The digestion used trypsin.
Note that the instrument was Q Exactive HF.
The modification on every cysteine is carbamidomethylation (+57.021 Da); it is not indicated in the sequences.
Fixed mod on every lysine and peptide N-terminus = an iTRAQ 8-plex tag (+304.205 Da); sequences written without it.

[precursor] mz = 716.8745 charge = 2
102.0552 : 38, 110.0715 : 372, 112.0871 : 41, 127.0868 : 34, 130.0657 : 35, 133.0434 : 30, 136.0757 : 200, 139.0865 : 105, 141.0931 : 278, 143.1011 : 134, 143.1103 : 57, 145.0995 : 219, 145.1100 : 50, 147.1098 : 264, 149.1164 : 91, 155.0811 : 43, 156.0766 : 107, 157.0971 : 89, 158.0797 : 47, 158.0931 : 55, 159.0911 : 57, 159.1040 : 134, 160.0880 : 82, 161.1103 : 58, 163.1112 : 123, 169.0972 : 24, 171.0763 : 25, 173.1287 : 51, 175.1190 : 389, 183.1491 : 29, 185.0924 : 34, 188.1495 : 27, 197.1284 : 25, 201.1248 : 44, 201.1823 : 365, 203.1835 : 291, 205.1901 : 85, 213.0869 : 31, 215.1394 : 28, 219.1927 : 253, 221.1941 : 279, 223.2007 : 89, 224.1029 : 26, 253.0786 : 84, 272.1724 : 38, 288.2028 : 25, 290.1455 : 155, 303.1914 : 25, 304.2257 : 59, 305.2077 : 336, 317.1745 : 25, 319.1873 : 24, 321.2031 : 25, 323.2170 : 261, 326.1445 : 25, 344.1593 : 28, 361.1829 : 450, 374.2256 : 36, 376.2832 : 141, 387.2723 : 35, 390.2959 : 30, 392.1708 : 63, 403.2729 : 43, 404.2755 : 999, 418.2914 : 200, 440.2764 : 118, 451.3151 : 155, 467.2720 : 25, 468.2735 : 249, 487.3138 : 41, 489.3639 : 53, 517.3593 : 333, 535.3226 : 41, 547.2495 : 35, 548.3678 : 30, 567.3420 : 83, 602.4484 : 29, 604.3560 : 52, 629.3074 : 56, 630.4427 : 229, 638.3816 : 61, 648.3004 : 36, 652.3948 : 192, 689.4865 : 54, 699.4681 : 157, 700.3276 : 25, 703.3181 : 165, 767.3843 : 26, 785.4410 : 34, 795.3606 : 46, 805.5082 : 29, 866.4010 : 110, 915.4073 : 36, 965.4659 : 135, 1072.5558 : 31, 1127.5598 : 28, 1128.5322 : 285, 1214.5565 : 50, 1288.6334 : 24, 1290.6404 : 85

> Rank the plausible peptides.
YVAFTADGER
ID confidence: high
Other possibilities: none

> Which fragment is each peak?
102.0552 = immonium E, 112.0871 = immonium R-NH3, 136.0757 = immonium Y, 158.0931 = y1-NH3, 175.1190 = y1, 344.1593 = y3-NH3, 361.1829 = y3, 440.2764 = a1, 468.2735 = b1, 547.2495 = y5, 567.3420 = b2, 638.3816 = b3, 648.3004 = y6, 785.4410 = b4, 795.3606 = y7, 866.4010 = y8, 965.4659 = y9, 1072.5558 = b7